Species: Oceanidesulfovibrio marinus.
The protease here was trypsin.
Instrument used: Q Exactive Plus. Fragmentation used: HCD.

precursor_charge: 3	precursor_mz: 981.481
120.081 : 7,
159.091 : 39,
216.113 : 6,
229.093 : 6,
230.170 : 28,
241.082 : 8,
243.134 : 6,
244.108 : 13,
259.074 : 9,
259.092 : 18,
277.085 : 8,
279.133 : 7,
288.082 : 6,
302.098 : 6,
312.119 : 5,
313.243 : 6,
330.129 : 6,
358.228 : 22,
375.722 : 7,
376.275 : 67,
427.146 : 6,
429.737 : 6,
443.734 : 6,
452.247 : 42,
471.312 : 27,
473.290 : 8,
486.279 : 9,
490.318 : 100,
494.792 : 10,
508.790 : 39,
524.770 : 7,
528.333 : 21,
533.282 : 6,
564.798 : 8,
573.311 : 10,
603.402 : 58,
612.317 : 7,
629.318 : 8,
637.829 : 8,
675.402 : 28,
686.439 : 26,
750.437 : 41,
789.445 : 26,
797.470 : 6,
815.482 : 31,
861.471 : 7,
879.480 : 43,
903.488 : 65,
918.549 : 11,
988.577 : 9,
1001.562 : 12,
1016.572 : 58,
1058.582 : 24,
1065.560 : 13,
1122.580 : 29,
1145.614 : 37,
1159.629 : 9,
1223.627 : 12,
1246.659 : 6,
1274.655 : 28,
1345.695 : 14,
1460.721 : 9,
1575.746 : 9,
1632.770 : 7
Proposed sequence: [TMT6plex]-QLGFNNIEEADDGSTGWEM[Oxidation]LNK[TMT6plex] - firm, 99%
Formula: C121[13C]8H198N30[15N]2O44S
Theoretical neutral mass: 2941.4169 Da
Explained intensity: 85%
Backbone bonds with an ion: 21 of 21
Order not shown by the fragments: none
Fragment assignments: {"y1+": 376.28, "y2+": 490.32, "y3+": 603.40, "y4+": 750.44, "y4++": 375.72, "y5+": 879.48, "y6+": 1065.56, "y6++": 533.28, "y7+": 1122.58, "y8+": 1223.63, "y8++": 612.32, "b1+": 358.23, "b2+": 471.31, "b3+": 528.33, "b4+": 675.40, "b5+": 789.45, "b6+": 903.49, "b7+": 1016.57, "b8+": 1145.61, "b9+": 1274.66, "b10+": 1345.70, "b11+": 1460.72, "b12+": 1575.75, "b13+": 1632.77, "y2-NH3+": 473.29, "y4-CH4SO+": 686.44, "y5-CH4SO+": 815.48, "y5-H2O+": 861.47, "y6-CH4SO+": 1001.56, "y6-NH3++": 524.77, "y7-CH4SO+": 1058.58, "y8-CH4SO+": 1159.63, "a7+": 988.58, "a9+": 1246.66, "int GW-CO": 216.11, "int NN": 229.09, "int EE-H2O": 241.08, "int IE": 243.13, "int GW": 244.11, "int EM[Oxidation]-H2O": 259.07, "int EE": 259.09, "int EM[Oxidation]": 277.09, "int DDG": 288.08, "int ADD": 302.10, "int EEA-H2O": 312.12, "int EEA": 330.13, "immonium F": 120.08, "immonium W": 159.09, "cleaved tag": 230.17}